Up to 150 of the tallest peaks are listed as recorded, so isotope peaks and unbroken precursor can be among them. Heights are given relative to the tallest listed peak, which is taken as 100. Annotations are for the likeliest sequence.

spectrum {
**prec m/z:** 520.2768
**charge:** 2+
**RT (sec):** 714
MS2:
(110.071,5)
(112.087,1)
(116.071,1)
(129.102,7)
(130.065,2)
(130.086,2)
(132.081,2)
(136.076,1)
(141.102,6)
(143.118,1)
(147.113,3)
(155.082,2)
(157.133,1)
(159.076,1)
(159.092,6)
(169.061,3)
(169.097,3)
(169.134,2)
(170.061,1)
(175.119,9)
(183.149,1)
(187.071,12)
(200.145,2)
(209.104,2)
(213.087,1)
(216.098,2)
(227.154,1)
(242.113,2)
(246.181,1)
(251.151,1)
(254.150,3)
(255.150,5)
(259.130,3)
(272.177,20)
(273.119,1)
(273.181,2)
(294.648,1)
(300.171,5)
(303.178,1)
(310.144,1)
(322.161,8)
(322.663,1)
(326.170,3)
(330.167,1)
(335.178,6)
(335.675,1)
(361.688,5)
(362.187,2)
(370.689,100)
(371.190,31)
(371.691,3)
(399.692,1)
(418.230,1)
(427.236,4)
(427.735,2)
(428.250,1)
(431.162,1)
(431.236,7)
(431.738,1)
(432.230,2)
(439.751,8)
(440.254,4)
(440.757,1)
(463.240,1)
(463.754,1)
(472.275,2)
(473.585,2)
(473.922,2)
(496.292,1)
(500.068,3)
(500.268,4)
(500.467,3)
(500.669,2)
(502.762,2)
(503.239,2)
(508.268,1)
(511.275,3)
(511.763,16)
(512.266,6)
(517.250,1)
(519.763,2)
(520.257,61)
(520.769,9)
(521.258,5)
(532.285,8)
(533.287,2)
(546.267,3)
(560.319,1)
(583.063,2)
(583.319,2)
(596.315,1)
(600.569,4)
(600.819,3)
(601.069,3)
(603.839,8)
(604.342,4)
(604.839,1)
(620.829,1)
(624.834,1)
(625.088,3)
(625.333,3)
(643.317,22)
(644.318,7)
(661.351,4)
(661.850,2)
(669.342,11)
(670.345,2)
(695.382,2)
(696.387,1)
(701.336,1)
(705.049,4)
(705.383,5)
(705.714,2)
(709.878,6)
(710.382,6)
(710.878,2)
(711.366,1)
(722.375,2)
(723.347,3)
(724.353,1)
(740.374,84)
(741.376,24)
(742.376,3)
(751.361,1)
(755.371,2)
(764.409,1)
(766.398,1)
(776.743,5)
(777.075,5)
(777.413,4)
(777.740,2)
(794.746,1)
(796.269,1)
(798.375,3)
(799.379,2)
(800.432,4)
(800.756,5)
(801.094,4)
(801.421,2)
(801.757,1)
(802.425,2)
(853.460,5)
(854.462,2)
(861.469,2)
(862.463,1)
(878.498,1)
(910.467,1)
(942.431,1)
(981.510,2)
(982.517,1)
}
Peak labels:
| m/z | ion |
|---|---|
| 740.374 | y6 |
| 741.376 | y6+i |
| 272.177 | a2 |
| 511.763 | p-NH3^2 |
| 669.342 | y5 |
| 175.119 | y1 |
| 532.285 | y4 |
| 431.236 | y3 |
| 512.266 | p-NH3^2+i |
| 335.178 | y5^2 |
| 159.092 | W immonium |
| 110.071 | H immonium |
| 300.171 | b2 |
| 361.688 | y6-H2O^2 |
| 853.460 | y7 |
| 427.236 | y7^2 |
| 723.347 | y6-NH3 |
| 511.275 | p-H2O^2 |
| 326.170 | y5-H2O^2 |
| 742.376 | y6+2i |
| 670.345 | y5+i |
| 273.181 | a2+i |
| 362.187 | y6-H2O^2+i |
| 722.375 | y6-H2O |
| 209.104 | int(AH) |
| 533.287 | y4+i |
| 854.462 | y7+i |
| 427.735 | y7^2+i |
| 303.178 | y2 |
| 508.268 | b4 |
| 112.087 | R-NH3 immonium |
| 724.353 | y6-NH3+i |
| 418.230 | y7-H2O^2 |
Peptide call: WIAHTQQR
Estimated probability: 99%
Modified residues: none
Chemical formula: C46H70N16O12
Precursor mass error: +3.0 ppm
Share of listed intensity explained: 33%
Protein: Reticulocalbin-3 (Rcn3, Q8BH97)
Precursor neutral mass: 1038.539 Da
Residues whose order the peaks leave open: none

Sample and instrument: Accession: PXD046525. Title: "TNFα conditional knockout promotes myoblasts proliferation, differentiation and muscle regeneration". The sample was prepared from Mus musculus. The study asks how loss of TNFα in muscle affects myoblast differentiation and which proteins in the TNFα pathway change. Primary myoblasts from floxed control and TNFα conditional knockout mice were differentiated for 2 days, and their nuclear and cytoplasmic proteins were profiled separately. The sample: material: primary myoblasts; genotype: floxed control (Tnf flox); time: 2 days differentiation; extract: nuclear protein fraction. The enzyme used for digestion was trypsin. Note that the data were acquired on Orbitrap Exploris 480 with HCD fragmentation.